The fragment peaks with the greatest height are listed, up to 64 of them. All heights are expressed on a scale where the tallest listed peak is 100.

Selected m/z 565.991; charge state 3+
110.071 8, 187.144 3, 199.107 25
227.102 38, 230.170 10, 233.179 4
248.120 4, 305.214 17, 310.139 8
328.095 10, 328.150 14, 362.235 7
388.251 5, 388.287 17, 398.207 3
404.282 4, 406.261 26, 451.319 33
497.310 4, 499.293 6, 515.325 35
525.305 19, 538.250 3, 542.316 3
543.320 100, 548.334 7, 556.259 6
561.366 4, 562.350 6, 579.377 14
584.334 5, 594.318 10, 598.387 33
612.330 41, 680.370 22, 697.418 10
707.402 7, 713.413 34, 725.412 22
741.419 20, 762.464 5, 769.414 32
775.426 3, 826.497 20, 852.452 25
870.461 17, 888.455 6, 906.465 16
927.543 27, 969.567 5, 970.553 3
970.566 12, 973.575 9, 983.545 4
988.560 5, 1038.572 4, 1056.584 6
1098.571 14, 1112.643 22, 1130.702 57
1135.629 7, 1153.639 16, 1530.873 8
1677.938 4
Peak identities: 598.387 (y2 +K[+304.2071]F), 713.413 (y3 +D), 826.497 (y4 +L), 927.543 (y5 +T), 1056.584 (y6 +E), 1153.639 (y7 +P), 406.261 (b1 +[+304.2071]-T), 543.320 (b2 +H), 769.414 (b4 +PE), 870.461 (b5 +T), 983.545 (b6 +L), 1098.571 (b7 +D), 1530.873 (b8 +K[+304.2071]), 1038.572 (y6-H2O), 1135.629 (y7-H2O), 525.305 (b2-H2O), 852.452 (b5-H2O), 515.325 (a2), 741.419 (a4), 199.107 (internal-PE-CO), 227.102 (internal-PE), 310.139 (internal-PET-H2O), 328.150 (internal-PET), 548.334 (internal-DK[+304.2071]), 556.259 (internal-PETLD), 762.464 (internal-TLDK[+304.2071]), 988.560 (internal-PETLDK[+304.2071]), 110.071 (H immonium), 305.214 (cleaved tag)
Best candidate: [+304.2071]-THPETLDK[+304.2071]F
ID confidence: secure, 99%
Formula: C65[13C]14H124N14[15N]4O22
Calculated mass: 1694.9489 Da
Backbone bonds with an ion: 8 of 8
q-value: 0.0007
Observed mass: 1694.951 Da
Specificity: one end was not made by the enzyme

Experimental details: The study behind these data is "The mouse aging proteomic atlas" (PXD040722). The origin of the sample is Mus musculus. Conditions of this sample: strain: C57BL/6J; genotype: wild type; mixed in run: ages 6, 15, 24 and 30 months. enzyme=trypsin. Spectra were acquired on Orbitrap Fusion Lumos.